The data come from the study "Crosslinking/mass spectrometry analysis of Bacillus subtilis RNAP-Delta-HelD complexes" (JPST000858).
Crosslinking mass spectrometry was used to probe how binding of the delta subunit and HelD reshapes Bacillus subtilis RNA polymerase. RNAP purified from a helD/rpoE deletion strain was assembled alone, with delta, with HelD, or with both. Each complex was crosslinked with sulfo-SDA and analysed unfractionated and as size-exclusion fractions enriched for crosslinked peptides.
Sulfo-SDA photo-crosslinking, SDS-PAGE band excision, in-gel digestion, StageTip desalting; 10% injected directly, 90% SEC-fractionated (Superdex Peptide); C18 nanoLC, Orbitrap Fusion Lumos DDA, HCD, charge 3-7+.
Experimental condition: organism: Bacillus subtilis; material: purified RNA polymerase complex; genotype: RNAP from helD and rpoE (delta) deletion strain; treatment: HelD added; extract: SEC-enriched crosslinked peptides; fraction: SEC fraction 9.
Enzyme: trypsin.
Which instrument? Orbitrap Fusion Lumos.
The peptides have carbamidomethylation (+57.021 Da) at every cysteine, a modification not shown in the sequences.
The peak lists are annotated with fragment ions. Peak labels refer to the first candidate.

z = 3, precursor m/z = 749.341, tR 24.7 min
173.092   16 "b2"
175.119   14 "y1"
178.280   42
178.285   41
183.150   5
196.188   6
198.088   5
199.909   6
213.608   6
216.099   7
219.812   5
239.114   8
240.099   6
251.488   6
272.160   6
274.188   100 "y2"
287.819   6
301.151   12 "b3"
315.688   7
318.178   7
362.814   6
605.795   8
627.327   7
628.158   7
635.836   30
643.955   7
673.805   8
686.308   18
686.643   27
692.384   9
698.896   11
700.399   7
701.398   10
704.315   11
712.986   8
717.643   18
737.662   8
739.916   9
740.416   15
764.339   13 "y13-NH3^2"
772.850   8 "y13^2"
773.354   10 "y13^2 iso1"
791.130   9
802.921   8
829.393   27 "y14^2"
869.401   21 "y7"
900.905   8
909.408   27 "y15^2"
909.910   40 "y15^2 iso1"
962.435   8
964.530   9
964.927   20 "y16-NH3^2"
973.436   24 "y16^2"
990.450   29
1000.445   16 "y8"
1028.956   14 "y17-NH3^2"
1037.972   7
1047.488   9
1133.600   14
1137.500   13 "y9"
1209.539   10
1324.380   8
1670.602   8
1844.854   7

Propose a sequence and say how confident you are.
TAQQCIQAHAHMSEYTDVR, near certain